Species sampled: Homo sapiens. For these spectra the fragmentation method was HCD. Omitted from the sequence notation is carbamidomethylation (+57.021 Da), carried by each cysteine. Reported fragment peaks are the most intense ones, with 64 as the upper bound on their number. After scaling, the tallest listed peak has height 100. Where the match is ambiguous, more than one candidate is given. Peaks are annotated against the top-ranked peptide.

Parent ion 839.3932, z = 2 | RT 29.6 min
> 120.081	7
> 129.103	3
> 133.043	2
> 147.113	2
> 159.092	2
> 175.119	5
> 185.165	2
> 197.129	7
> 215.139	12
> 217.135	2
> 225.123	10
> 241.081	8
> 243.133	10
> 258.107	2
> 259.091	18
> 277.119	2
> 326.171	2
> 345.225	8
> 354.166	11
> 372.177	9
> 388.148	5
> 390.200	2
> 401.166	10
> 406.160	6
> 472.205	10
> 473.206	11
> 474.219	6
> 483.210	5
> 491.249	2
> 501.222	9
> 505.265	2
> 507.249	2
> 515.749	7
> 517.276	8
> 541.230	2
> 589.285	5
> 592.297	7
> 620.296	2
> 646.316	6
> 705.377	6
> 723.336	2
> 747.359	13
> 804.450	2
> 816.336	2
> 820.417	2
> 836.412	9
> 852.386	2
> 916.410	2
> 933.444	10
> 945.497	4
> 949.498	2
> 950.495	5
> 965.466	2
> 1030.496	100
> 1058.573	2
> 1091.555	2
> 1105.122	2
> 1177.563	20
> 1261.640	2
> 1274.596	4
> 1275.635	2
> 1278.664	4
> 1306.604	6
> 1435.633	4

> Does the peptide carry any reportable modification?
Modifications to report: none.

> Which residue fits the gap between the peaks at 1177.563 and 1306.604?
It works out to 129.041, which fits glutamate (E) (residue mass 129.043).

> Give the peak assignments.
120.08 Imm-F, 159.09 Imm-W, 175.12 y1+, 215.14 a2+, 225.12 b2-H2O+, 241.08 internal EE-H2O, 243.13 b2+, 259.09 internal EE, 277.12 internal EF, 345.23 y3+, 354.17 b3-H2O+, 372.18 b3+, 388.15 internal EEF-H2O, 401.17 internal EGDV, 406.16 internal EEF, 483.21 b4-H2O+, 501.22 b4+, 515.75 y9++, 517.28 y5+, 589.29 y10++, 646.32 y6+, 747.36 y7+, 916.41 y8-NH3+, 933.44 y8+, 1030.50 y9+, 1177.56 y10+, 1306.60 y11+, 1435.63 y12+

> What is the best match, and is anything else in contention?
ELEEFPWTEGDVAR [99%]

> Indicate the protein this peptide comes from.
Ankyrin repeat and BTB/POZ domain-containing protein 2 (ABTB2, Q8N961), residues 93 to 106.